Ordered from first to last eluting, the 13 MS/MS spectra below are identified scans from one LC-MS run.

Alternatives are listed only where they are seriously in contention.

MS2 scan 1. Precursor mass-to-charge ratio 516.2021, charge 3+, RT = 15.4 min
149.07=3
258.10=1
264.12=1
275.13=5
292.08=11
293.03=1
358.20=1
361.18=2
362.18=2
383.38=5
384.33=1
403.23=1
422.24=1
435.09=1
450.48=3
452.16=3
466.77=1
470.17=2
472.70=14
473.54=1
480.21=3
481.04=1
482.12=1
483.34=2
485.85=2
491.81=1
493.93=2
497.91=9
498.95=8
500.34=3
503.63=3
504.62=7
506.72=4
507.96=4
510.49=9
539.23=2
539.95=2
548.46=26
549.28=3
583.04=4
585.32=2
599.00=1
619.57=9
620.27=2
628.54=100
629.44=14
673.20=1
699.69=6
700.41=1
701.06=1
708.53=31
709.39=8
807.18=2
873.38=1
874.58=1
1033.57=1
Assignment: MC[Carbamidomethyl]C[Carbamidomethyl]GGTSAHSDHAR
Posterior probability: 99%
Monoisotopic mass: 1545.5871 Da | Precursor error: -1.7 ppm | Protein's organism: Eubacterium limosum
Marked peaks:
y(3): 383.38
y(5): 585.32
y(11)^2+: 548.46
y(12)^2+: 628.54
y(13)^2+: 708.53
b(2): 292.08
b(3): 452.16
b(11)^2+: 583.04
y(4)-H2O: 480.21
y(12)-H2O^2+: 619.57
y(13)^3+ or b(9)-H2O^2+: 472.70
prec-H2O^3+: 510.49
y(3) M+1: 384.33
y(4)-H2O M+1: 481.04

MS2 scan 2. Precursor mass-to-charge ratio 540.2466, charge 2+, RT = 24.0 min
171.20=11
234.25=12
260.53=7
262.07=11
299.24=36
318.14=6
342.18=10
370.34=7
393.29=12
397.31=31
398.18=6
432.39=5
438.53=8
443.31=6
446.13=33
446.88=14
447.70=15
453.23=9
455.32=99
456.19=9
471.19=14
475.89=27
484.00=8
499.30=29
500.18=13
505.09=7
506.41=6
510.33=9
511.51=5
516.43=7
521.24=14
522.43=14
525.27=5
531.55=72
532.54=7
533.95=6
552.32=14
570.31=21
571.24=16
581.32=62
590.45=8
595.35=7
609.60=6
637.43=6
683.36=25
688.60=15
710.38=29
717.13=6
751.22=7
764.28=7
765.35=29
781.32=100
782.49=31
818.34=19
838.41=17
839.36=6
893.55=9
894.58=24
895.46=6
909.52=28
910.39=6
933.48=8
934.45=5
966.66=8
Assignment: GLQAEGMMDK
Posterior probability: 99%
Monoisotopic mass: 1078.4787 Da | Precursor error: -0.1 ppm | Protein's organism: Eubacterium limosum
Marked peaks:
y(2): 262.07
y(3): 393.29
y(5): 581.32
y(6): 710.38
y(7): 781.32
y(8): 909.52
y(8)^2+: 455.32
b(2): 171.20
b(3): 299.24
b(4): 370.34
b(5): 499.30
b(8): 818.34
b(9): 933.48
y(7)-NH3: 764.28
a(4): 342.18
prec-H2O^2+: 531.55
b(5) M+1: 500.18
y(7) M+1: 782.49
y(8) M+1: 910.39
b(9) M+1: 934.45

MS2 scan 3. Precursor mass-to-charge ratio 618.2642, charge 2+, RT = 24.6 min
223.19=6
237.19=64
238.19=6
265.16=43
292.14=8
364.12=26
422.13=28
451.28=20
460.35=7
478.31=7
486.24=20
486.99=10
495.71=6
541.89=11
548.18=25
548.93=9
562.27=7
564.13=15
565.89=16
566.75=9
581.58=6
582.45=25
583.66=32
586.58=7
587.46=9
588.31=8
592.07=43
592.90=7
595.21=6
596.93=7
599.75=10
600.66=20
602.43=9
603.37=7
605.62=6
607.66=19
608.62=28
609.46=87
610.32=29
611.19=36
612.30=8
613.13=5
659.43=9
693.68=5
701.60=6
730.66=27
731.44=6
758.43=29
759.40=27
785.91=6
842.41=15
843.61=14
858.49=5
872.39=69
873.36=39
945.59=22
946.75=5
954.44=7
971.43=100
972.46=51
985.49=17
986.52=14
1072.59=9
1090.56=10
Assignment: TYVNFC[Carbamidomethyl]SGC[Carbamidomethyl]K
Posterior probability: 99%
Monoisotopic mass: 1234.5111 Da | Precursor error: +2.2 ppm | Protein's organism: Eubacterium limosum
Marked peaks:
y(4): 451.28
y(5): 611.19
y(6): 758.43
y(7): 872.39
y(8): 971.43
y(8)^2+: 486.24
b(2): 265.16
b(4): 478.31
y(8)-NH3: 954.44
b(4)-H2O: 460.35
a(2): 237.19
y(3) or b(3): 364.12
prec-H2O^2+: 609.46
y(5) M+1: 612.30
y(7) M+1: 873.36
y(8) M+1: 972.46

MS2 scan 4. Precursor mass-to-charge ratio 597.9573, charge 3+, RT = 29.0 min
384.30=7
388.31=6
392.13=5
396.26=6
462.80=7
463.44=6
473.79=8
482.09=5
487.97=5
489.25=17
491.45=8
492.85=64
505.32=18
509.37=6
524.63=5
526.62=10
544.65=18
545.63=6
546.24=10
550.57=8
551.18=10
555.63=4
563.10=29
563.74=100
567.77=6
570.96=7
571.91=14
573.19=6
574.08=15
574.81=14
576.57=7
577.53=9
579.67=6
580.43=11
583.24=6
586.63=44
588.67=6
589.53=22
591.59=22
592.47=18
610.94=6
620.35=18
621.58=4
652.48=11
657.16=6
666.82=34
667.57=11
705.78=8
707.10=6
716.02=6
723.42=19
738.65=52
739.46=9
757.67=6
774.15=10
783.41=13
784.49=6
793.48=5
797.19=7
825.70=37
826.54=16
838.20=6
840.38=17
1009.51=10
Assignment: AAGM[Oxidation]LLEHIGYMNEAR
Posterior probability: 99%
Monoisotopic mass: 1790.8444 Da | Precursor error: +3.2 ppm | Protein's organism: Eubacterium limosum
Marked peaks:
y(4): 489.25
y(5): 620.35
y(6): 783.41
y(7): 840.38
y(9)^2+: 546.24
y(11)^2+: 666.82
y(12)^2+: 723.42
y(14)^2+: 825.70
b(10): 1009.51
b(10)^2+: 505.32
b(11)^2+: 586.63
b(12)^2+: 652.48
b(14)^2+: 774.15
y(6) M+1: 784.49

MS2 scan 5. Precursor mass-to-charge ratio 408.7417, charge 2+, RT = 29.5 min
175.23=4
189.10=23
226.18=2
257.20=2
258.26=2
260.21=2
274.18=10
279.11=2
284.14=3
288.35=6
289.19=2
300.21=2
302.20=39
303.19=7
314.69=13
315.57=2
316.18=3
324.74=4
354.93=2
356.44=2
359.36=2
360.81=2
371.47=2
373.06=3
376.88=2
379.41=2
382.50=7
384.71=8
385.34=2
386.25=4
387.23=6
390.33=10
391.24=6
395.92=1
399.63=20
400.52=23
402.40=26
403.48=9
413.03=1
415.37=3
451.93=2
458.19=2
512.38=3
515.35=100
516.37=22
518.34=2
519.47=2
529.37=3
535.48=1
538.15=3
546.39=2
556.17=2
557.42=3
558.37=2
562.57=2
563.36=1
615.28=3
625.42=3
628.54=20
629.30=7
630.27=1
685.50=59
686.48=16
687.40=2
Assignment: MGILNLR
Posterior probability: 99%
Monoisotopic mass: 815.4687 Da | Precursor error: +0.1 ppm
Marked peaks:
y(1): 175.23
y(2): 288.35
y(3): 402.40
y(4): 515.35
y(4)^2+: 258.26
y(5): 628.54
y(5)^2+: 314.69
y(6): 685.50
b(2): 189.10
b(3): 302.20
b(4): 415.37
b(5): 529.37
y(3)-NH3: 385.34
b(3)-H2O: 284.14
b(5)-NH3: 512.38
b(6)-NH3: 625.42
a(3): 274.18
prec-H2O^2+: 399.63
y(3) M+1: 403.48
y(4) M+1: 516.37
y(6) M+1: 686.48

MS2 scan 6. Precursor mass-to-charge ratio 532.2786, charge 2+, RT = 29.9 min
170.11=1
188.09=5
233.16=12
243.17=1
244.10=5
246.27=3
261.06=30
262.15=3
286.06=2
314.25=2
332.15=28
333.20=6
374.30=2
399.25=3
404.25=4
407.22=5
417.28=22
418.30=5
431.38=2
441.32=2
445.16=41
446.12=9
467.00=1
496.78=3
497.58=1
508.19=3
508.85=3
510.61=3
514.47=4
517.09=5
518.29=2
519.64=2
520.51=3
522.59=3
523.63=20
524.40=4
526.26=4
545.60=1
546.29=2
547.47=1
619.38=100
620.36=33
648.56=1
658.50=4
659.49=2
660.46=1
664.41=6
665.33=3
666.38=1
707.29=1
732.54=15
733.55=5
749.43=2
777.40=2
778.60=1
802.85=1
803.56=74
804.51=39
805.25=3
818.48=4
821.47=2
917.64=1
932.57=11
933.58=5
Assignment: MEAIPFEVK
Posterior probability: 99%
Monoisotopic mass: 1062.5420 Da | Precursor error: +0.6 ppm
Marked peaks:
y(2): 246.27
y(5): 619.38
y(6): 732.54
y(7): 803.56
y(8): 932.57
b(2): 261.06
b(3): 332.15
b(4): 445.16
b(7): 818.48
b(3)-H2O: 314.25
a(2): 233.16
a(4): 417.28
prec-H2O^2+: 523.63
b(4) M+1: 446.12
y(5) M+1: 620.36
y(6) M+1: 733.55
y(7) M+1: 804.51
y(8) M+1: 933.58

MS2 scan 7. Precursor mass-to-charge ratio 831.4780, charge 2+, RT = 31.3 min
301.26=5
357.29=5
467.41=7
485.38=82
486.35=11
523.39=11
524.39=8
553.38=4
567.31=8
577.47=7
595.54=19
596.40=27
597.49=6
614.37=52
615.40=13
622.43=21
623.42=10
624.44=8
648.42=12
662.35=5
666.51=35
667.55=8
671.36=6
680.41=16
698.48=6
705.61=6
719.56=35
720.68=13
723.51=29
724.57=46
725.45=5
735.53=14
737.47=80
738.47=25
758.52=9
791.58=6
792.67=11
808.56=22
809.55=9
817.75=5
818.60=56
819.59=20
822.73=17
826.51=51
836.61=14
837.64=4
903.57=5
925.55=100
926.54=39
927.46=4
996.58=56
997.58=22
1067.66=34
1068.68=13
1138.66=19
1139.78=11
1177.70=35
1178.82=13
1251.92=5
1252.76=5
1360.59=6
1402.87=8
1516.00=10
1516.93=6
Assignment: LTPVLAAAVPDEPGALK
Posterior probability: 99%
Monoisotopic mass: 1660.9400 Da | Precursor error: +0.9 ppm | Protein's organism: Eubacterium limosum
Marked peaks:
y(5): 485.38
y(6): 614.37
y(8): 826.51
y(9): 925.55
y(10): 996.58
y(11): 1067.66
y(12): 1138.66
y(15)^2+: 724.57
b(5): 524.39
b(6): 595.54
b(7): 666.51
b(8): 737.47
b(9): 836.61
b(12): 1177.70
b(15): 1402.87
b(16): 1516.00
y(5)-H2O: 467.41
y(6)-H2O: 596.40
b(6)-H2O: 577.47
b(7)-H2O: 648.42
b(8)-H2O: 719.56
b(9)-H2O: 818.60
a(6): 567.31
a(9) or y(8)-H2O: 808.56
prec-H2O^2+: 822.73
y(5) M+1: 486.35
y(6)-H2O M+1: 597.49
y(6) M+1: 615.40
b(7) M+1: 667.55
b(8)-H2O M+1: 720.68
b(8) M+1: 738.47
b(9)-H2O M+1: 819.59
b(9) M+1: 837.64
y(9) M+1: 926.54
y(10) M+1: 997.58
y(11) M+1: 1068.68
y(12) M+1: 1139.78
b(12) M+1: 1178.82
b(16) M+1: 1516.93

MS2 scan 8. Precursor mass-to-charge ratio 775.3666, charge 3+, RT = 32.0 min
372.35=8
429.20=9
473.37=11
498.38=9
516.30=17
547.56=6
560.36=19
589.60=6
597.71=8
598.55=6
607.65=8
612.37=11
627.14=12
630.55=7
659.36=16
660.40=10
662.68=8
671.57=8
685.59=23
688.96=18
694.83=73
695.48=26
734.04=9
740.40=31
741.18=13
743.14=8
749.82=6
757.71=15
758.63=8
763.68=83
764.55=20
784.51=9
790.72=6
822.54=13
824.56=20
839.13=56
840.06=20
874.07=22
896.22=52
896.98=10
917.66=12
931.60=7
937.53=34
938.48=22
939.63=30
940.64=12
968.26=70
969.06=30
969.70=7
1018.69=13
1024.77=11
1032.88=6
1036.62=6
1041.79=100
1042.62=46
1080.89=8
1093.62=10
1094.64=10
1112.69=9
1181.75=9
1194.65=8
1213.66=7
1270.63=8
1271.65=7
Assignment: ELFGSNPHTFTGVDYVSYYK
Posterior probability: 99%
Monoisotopic mass: 2323.0797 Da | Precursor error: -0.7 ppm | Protein's organism: Eubacterium limosum
Marked peaks:
y(3): 473.37
y(4): 560.36
y(5): 659.36
y(6): 822.54
y(7): 937.53
y(8): 1036.62
y(9): 1093.62
y(9)^2+: 547.56
y(10): 1194.65
y(11)^2+: 671.57
y(13)^2+: 790.72
y(14)^2+: 839.13
y(15)^2+: 896.22
y(16)^2+: 939.63
y(17)^2+: 968.26
y(18)^2+: 1041.79
b(3)-H2O: 372.35
b(4)-H2O: 429.20
b(5)-H2O: 516.30
b(11)-H2O: 1213.66
b(12)-H2O: 1270.63
b(13)-H2O^2+: 685.59
b(14)-H2O^2+: 743.14
b(15)-H2O^2+: 824.56
b(16)-H2O^2+: 874.07
b(17)-H2O^2+: 917.66
b(13)^2+ or y(18)^3+: 694.83
y(7) M+1: 938.48

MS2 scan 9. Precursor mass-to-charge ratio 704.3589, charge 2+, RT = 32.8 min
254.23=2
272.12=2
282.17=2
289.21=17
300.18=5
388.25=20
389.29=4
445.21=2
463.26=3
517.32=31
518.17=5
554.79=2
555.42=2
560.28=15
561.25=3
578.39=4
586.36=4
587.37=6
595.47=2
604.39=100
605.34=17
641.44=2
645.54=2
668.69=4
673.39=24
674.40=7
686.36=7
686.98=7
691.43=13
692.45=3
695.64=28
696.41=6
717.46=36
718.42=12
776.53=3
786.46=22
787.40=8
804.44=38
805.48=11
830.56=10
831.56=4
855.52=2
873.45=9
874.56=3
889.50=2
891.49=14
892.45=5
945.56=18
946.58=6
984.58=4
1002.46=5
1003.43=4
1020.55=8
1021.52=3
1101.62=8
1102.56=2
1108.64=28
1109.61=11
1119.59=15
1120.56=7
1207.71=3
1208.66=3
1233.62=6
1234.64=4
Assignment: EAVYDLLSEVNR
Posterior probability: 99%
Monoisotopic mass: 1406.7042 Da | Precursor error: -0.6 ppm
Marked peaks:
y(2): 289.21
y(3): 388.25
y(4): 517.32
y(5): 604.39
y(6): 717.46
y(7): 830.56
y(8): 945.56
y(9): 1108.64
y(10): 1207.71
b(3): 300.18
b(4): 463.26
b(5): 578.39
b(6): 691.43
b(7): 804.44
b(8): 891.49
b(9): 1020.55
b(10): 1119.59
b(11): 1233.62
y(5)-H2O: 586.36
y(5)-NH3: 587.37
b(3)-H2O: 282.17
b(4)-H2O: 445.21
b(5)-H2O: 560.28
b(6)-H2O: 673.39
b(7)-H2O: 786.46
b(8)-H2O: 873.45
b(9)-H2O: 1002.46
b(10)-H2O: 1101.62
prec-H2O^2+: 695.64
y(3) M+1: 389.29
y(4) M+1: 518.17
y(5) M+1: 605.34
b(6)-H2O M+1: 674.40
b(6) M+1: 692.45
y(6) M+1: 718.42
b(7)-H2O M+1: 787.40
b(7) M+1: 805.48
y(7) M+1: 831.56
b(8)-H2O M+1: 874.56
b(8) M+1: 892.45
y(8) M+1: 946.58
b(9)-H2O M+1: 1003.43
b(9) M+1: 1021.52
b(10)-H2O M+1: 1102.56
y(9) M+1: 1109.61
b(10) M+1: 1120.56
y(10) M+1: 1208.66
b(11) M+1: 1234.64

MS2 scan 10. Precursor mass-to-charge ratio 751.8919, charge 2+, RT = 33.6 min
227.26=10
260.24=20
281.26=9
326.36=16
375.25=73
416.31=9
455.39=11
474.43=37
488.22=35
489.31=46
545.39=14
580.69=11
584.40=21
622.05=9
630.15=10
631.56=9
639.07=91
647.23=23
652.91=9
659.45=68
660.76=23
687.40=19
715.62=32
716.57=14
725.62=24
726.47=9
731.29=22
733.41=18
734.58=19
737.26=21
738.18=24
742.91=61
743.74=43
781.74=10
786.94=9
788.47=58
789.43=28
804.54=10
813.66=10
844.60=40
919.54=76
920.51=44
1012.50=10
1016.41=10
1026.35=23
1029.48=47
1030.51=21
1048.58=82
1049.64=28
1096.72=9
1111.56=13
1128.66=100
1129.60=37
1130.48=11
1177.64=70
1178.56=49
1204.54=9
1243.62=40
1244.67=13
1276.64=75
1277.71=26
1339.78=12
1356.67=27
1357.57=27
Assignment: LLVEEMENAVDLK
Posterior probability: 99%
Monoisotopic mass: 1501.7698 Da | Precursor error: -0.4 ppm | Protein's organism: Eubacterium limosum
Marked peaks:
y(2): 260.24
y(3): 375.25
y(4): 474.43
y(5): 545.39
y(6): 659.45
y(7): 788.47
y(8): 919.54
y(9): 1048.58
y(10): 1177.64
y(11): 1276.64
y(11)^2+: 639.07
b(2): 227.26
b(3): 326.36
b(4): 455.39
b(5): 584.40
b(7): 844.60
b(9): 1029.48
b(10): 1128.66
b(11): 1243.62
b(12): 1356.67
b(9)-NH3: 1012.50
b(10)-NH3: 1111.56
b(12)-NH3: 1339.78
a(6): 687.40
prec-H2O^2+: 742.91
y(7) M+1: 789.43
y(8) M+1: 920.51
y(9) M+1: 1049.64
b(10) M+1: 1129.60
y(10) M+1: 1178.56
b(11) M+1: 1244.67
y(11) M+1: 1277.71
b(12) M+1: 1357.57

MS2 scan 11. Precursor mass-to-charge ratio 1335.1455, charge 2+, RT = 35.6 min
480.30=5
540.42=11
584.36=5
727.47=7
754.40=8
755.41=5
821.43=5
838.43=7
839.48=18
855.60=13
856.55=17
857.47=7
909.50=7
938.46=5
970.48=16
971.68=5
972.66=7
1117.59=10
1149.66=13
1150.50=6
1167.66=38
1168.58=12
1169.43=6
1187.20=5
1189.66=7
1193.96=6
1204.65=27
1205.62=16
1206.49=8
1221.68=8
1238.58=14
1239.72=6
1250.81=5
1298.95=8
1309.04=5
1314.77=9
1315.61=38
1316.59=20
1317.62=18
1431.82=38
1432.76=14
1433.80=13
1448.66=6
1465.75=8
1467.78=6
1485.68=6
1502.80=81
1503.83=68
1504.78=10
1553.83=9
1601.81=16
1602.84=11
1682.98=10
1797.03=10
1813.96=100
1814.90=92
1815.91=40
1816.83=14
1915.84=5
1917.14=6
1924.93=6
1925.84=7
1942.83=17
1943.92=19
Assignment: GINLVDDEPDVAVQSFDTTLTYEK
Posterior probability: 90%
Monoisotopic mass: 2668.2756 Da | Precursor error: +0.3 ppm
Marked peaks:
y(4): 540.42
y(6): 754.40
y(7): 855.60
y(8): 970.48
y(9): 1117.59
y(10): 1204.65
y(12): 1431.82
y(13): 1502.80
y(14): 1601.81
y(16): 1813.96
y(17): 1942.83
b(7): 727.47
b(8): 856.55
b(11): 1167.66
b(12): 1238.58
b(14): 1465.75
b(18): 1915.84
y(11)-H2O: 1314.77
y(11)-NH3: 1315.61
y(13)-NH3: 1485.68
y(17)-H2O: 1924.93
b(5)-NH3: 480.30
b(8)-NH3: 839.48
b(11)-H2O: 1149.66
b(12)-NH3: 1221.68
b(14)-NH3: 1448.66
b(16)-NH3: 1682.98
a(6): 584.36
b(17)-H2O or y(16)-NH3: 1797.03
y(6) M+1: 755.41
b(8) M+1: 857.47
b(11) M+1: 1168.58
y(10) M+1: 1205.62
b(12) M+1: 1239.72
y(11)-NH3 M+1: 1316.59
y(12) M+1: 1432.76
y(13) M+1: 1503.83
y(14) M+1: 1602.84
y(17)-H2O M+1: 1925.84
y(17) M+1: 1943.92

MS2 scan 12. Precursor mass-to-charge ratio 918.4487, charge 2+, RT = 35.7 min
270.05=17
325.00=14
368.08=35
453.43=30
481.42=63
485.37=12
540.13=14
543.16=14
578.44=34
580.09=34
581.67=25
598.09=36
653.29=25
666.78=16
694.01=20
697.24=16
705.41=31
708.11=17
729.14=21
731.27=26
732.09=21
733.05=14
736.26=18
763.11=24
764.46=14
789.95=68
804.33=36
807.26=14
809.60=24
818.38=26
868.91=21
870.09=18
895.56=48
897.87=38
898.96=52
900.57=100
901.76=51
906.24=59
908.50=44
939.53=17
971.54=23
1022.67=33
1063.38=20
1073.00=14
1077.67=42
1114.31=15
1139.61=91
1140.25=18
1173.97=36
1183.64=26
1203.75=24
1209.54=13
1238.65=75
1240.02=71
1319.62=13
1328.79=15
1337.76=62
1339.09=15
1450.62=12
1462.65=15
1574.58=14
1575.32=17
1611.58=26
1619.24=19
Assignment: EQQIVVEDIEDYLDK
Posterior probability: 99%
Monoisotopic mass: 1834.8836 Da | Precursor error: -0.4 ppm | Protein's organism: Eubacterium limosum
Marked peaks:
y(5): 653.29
y(7): 895.56
y(9): 1139.61
y(10): 1238.65
y(11): 1337.76
y(13)^2+: 789.95
b(10): 1183.64
y(6)-H2O: 764.46
b(4)-H2O: 481.42

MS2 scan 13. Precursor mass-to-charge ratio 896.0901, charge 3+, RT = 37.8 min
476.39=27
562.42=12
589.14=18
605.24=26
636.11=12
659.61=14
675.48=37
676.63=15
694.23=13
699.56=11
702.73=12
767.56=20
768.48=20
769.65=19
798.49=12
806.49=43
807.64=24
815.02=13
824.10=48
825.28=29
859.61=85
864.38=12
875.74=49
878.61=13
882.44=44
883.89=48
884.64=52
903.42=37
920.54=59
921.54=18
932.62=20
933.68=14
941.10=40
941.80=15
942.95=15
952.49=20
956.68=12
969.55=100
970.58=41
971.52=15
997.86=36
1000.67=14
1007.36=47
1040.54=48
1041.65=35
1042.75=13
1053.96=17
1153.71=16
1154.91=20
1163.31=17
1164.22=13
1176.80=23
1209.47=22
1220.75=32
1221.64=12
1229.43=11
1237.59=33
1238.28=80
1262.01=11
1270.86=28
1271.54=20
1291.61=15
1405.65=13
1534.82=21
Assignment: FTLEAIMNPDNASEIASNYEDITK
Posterior probability: 99%
Monoisotopic mass: 2685.2480 Da | Precursor error: +0.2 ppm
Marked peaks:
y(4): 476.39
y(5): 605.24
y(6): 768.48
y(7): 882.44
y(8): 969.55
y(9): 1040.54
y(10): 1153.71
y(16)^2+: 883.89
y(17)^2+: 941.10
y(21)^2+: 1163.31
b(5): 562.42
b(6): 675.48
b(7): 806.49
b(8): 920.54
b(12)^2+: 659.61
b(14)^2+: 767.56
b(15)^2+: 824.10
b(16)^2+: 859.61
b(23)^2+: 1270.86
y(8)-NH3: 952.49
b(15)-H2O^2+: 815.02
b(17)^2+ or b(8)-NH3: 903.42
b(6) M+1: 676.63
b(7) M+1: 807.64
b(8) M+1: 921.54
y(8) M+1: 970.58

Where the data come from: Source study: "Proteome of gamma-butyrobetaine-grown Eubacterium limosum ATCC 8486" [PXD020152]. organism=Eubacterium limosum. Proteome of Eubacterium limosum grown on gamma-butyrobetaine to identify enzymes for its demethylation. Four biological replicate cultures were analyzed; comparison to lactate-grown cells comes from earlier datasets. The sample: strain: ATCC 8486; genome: CP019962.1; material: cells; treatment: gamma-butyrobetaine as growth substrate; dose: 50 mM; medium: defined anaerobic low salt medium. Cleaved with trypsin. Mass spectrometer used: Orbitrap Fusion. Fragment m/z values are accurate only to about 0.5.